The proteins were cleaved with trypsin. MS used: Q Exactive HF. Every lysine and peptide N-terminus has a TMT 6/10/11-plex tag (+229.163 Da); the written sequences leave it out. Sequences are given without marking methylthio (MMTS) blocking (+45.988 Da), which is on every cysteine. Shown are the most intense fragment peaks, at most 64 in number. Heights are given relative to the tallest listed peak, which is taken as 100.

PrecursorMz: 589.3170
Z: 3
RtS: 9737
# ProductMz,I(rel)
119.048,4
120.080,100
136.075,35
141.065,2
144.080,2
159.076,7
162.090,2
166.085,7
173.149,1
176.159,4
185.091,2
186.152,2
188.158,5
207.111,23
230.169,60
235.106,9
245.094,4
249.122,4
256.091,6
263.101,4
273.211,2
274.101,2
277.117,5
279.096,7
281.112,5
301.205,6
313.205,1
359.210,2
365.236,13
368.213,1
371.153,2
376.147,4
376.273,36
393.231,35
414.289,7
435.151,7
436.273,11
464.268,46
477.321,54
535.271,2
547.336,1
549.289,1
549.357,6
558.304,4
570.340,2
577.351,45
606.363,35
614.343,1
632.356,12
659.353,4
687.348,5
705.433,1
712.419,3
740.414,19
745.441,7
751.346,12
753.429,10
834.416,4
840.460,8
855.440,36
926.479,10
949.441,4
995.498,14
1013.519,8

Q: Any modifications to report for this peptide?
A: No, there is none to report.

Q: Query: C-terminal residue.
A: K, lysine.

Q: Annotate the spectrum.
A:
* 120.08 = imm(F)
* 230.17 = whole tag
* 477.32 = y2
* 464.27 = b2
* 577.35 = b3
* 376.27 = y1
* 855.44 = b5
* 136.08 = imm(Y)
* 393.23 = b1
* 606.36 = y3
* 207.11 = int. SF-CO
* 740.41 = b4
* 995.50 = b7-H2O
* 365.24 = a1
* 436.27 = a2
* 926.48 = b6
* 753.43 = y4
* 235.11 = int. SF
* 840.46 = y5
* 279.10 = int. YD
* 159.08 = int. AS
* 256.09 = int. DAS-H2O
* 549.36 = a3
* 277.12 = int. FE
* 249.12 = int. FE-CO
* 712.42 = a4
* 141.07 = int. AS-H2O
* 274.10 = int. DAS
* 368.21 = y4-H2O²⁺

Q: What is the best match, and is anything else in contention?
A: YALYDASFETK (confidence 0.99)

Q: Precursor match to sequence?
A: -2.7 ppm, based on a calculated m/z of 589.3186.

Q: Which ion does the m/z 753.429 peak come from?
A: m/z: 753.429 | Ion: y4 | Description: the last 4 residues (FETK), charge 1+